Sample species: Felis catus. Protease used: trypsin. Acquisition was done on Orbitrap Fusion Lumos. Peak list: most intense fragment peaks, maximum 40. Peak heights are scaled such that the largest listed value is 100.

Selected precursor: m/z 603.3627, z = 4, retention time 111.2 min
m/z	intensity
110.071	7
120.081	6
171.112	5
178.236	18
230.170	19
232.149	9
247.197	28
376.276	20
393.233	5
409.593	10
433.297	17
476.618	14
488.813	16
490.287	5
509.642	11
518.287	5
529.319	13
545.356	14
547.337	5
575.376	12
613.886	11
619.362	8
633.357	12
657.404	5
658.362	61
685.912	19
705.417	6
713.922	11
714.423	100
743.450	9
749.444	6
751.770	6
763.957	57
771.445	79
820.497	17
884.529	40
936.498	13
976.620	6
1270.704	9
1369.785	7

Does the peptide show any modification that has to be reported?
Yes. Modification entry: a TMT 6/10/11-plex tag on the N-terminus, a TMT 6/10/11-plex tag on K13 and a TMT 6/10/11-plex tag on K16.

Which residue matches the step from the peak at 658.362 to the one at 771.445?
Difference 113.083, in line with leucine or isoleucine (L/I) (residue mass 113.084).

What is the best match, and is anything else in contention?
{"(+229.16)-GLEELLVGGSHLK(+229.16)ENK(+229.16)": 0.99}

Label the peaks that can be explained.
{"y1 +K(+229.16)": 376.28, "y3 +EN": 619.36, "y4 +K(+229.16)": 976.62, "y4(2+)": 488.81, "y5(2+) +L": 545.36, "y6(2+) +H": 613.89, "y6(3+)": 409.59, "y7(2+) +S": 657.40, "y8(2+) +G": 685.91, "y9(2+) +G": 714.42, "y9(3+)": 476.62, "y10(2+) +V": 763.96, "y10(3+)": 509.64, "y11(2+) +L": 820.50, "y11(3+)": 547.34, "b3 +(+229.16)-GLE": 529.32, "b4 +E": 658.36, "b5 +L": 771.45, "b6 +L": 884.53, "y9-H2O(2+)": 705.42, "a5": 743.45, "imm. H": 110.07, "intact tag": 230.17}

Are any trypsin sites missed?
1, namely after K13.

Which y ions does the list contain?
y1, y3, y4, y5, y6, y7, y8, y9, y10 and y11.

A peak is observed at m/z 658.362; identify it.
The ion b4 gives the peak at m/z 658.362; it corresponds to the first 4 residues (GLEE), charge 1+.

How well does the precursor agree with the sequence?
Expected m/z 603.3623; deviation +0.7 ppm.